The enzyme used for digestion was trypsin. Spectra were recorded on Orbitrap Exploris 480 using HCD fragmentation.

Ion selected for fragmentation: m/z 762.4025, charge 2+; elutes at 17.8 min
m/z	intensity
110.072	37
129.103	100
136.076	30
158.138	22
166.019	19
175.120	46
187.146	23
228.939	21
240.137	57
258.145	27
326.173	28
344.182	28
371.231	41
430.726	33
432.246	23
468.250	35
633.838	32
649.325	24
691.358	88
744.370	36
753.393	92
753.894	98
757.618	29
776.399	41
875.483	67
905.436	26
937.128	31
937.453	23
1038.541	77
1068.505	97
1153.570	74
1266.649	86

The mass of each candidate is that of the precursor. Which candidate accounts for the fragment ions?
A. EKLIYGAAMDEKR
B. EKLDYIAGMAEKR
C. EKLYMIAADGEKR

B, that is, EKLDYIAGMAEKR. Count of matched b and y ions: 6 for A, 10 for B and 6 for C.

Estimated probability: 0.99
Fragment annotation:
imm(Y)	136.076
y1	175.120
b2-H2O	240.137
b2	258.145
b3	371.231
b4-H2O	468.250
y11²⁺	633.838
b5	649.325
y6	691.358
precursor-H2O²⁺	753.393
precursor-NH3²⁺	753.894
y8	875.483
y9	1038.541
y10	1153.570
y11	1266.649
Looks chimeric with: ITEIYEGTSEVQR/2 at m/z 762.88, with b3 344.182, y7 776.399, y8 905.436, y9 1068.505